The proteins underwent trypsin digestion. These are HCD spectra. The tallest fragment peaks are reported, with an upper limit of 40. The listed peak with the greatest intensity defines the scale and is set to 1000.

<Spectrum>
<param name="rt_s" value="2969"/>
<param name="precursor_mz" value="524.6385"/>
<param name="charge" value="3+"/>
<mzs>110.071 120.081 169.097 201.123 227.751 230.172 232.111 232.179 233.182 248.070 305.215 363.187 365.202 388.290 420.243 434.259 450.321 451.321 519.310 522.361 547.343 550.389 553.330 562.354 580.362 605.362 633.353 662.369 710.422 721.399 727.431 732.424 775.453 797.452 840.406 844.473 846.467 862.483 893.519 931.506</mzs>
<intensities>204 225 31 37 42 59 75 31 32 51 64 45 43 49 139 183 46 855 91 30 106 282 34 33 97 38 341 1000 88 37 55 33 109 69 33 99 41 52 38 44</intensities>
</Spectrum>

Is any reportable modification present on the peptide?
Yes. Present: a TMTpro tag on the N-terminus, carbamidomethylation on C6 and a TMTpro tag on K8.

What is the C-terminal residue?
Lysine, written K.

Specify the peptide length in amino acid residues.
It has 8 residues.

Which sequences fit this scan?
[TMTpro]-EIDISC[Carbamidomethyl]VK[TMTpro]
Estimated confidence: 99%

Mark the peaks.
- int. IS, 201.123
- int. SC[Carbamidomethyl], 248.070
- tag ion, 305.215
- b1, 434.259
- y1, 451.321
- b2, 547.343
- y2, 550.389
- b3, 662.369
- y3, 710.422
- b4, 775.453
- y4, 797.452
- b5-H2O, 844.473
- b5, 862.483
- y5-NH3, 893.519